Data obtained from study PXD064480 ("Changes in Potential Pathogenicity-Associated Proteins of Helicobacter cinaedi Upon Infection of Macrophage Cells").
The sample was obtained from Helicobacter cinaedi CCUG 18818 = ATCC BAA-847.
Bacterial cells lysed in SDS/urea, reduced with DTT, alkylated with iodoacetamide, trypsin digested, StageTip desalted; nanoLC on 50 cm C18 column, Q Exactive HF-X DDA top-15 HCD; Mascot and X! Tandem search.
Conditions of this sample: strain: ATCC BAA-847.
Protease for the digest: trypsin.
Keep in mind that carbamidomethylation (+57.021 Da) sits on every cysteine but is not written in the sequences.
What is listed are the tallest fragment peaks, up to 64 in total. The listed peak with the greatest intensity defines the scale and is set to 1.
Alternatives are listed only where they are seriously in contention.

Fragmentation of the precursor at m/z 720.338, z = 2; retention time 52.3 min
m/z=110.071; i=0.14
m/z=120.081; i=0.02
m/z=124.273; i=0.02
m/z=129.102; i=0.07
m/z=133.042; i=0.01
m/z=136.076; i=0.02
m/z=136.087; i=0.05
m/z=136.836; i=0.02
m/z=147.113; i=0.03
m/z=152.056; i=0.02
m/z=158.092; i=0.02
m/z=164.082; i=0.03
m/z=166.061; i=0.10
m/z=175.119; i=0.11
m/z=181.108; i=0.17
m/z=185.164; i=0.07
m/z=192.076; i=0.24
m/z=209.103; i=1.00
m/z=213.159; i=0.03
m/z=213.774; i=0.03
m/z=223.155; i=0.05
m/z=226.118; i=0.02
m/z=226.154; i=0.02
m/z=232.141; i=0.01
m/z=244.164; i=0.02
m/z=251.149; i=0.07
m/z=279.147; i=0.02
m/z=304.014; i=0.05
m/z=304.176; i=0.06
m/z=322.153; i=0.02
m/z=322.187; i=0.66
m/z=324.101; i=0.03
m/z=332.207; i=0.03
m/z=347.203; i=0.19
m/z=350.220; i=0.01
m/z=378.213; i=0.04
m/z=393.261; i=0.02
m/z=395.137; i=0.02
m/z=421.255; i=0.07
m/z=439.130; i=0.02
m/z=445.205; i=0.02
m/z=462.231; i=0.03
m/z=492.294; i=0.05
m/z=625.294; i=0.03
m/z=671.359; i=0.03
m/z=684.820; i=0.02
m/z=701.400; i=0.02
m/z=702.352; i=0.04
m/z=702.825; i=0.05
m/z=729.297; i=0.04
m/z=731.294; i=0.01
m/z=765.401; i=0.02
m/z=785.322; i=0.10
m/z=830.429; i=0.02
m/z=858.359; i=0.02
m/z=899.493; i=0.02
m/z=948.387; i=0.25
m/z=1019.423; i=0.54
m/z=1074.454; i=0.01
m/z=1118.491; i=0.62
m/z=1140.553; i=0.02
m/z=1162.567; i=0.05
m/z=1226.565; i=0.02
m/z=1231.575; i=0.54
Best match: AHLVAYCYDATR
Assignment confidence: confident
Runners-up: none in contention
Modified residues: only the fixed ones; Molecular formula: C63H94N18O19S
Fragment annotation:
m/z 209.103: b2
m/z 322.187: b3
m/z 1118.491: y9
m/z 1231.575: y10
m/z 1019.423: y8
m/z 948.387: y7
m/z 347.203: y3
m/z 181.108: a2
m/z 110.071: Imm-H
m/z 175.119: y1
m/z 785.322: y6
m/z 185.164: LV-CO internal
m/z 251.149: HL internal
m/z 421.255: b4
m/z 304.176: b3-H2O
m/z 223.155: HL-CO internal
m/z 492.294: b5
m/z 213.159: LV internal
m/z 324.101: YC internal
m/z 625.294: y5
m/z 462.231: y4
m/z 136.076: Imm-Y
m/z 684.820: y11²⁺
m/z 439.130: CYD internal
m/z 395.137: AYC internal
m/z 158.092: y1-NH3
m/z 393.261: a4
m/z 445.205: y4-NH3
m/z 133.042: Imm-C(cam)
m/z 350.220: HLV internal